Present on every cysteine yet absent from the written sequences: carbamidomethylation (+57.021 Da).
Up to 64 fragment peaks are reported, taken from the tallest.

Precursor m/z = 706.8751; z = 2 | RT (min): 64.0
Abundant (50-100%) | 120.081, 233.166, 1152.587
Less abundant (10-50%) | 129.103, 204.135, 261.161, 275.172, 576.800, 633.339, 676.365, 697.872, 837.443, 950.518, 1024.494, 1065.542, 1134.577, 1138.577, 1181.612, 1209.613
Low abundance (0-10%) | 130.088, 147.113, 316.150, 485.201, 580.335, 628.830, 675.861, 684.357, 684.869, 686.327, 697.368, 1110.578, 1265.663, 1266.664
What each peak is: 147.11 (y1 +K), 204.14 (y2 +G), 275.17 (y3 +A), 837.44 (y8), 950.52 (y9 +L), 1065.54 (y10 +D), 1152.59 (y11 +S), 576.80 (y11++), 1265.66 (y12 +L), 633.34 (y12++), 261.16 (b2 +FL), 1138.58 (b10), 1209.61 (b11 +A), 129.10 (y1-H2O), 130.09 (y1-NH3), 1134.58 (y11-H2O), 233.17 (a2), 1110.58 (a10), 1181.61 (a11), 697.87 (parent-H2O++), 316.15 (int. LSD), 120.08 (F immonium), 1266.66 (y12 M+1)
Match: FLSDLEQGLLAGK + a sodium ion in place of a proton (+21.982 Da) (site open)
Estimated confidence: 90%
Protein match: 6-phosphogluconate dehydrogenase, decarboxylating (gnd, Q579X5)
Protein positions: 320-332
Protein's organism: Brucella abortus
Neutral mass: 1411.736 Da

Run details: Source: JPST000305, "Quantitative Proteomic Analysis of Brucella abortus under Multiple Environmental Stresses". The sample comes from Brucella abortus. Recorded for this sample: strain: 104-M; material: cells. The digesting enzyme was trypsin. Tandem mass spectra were obtained on Q Exactive.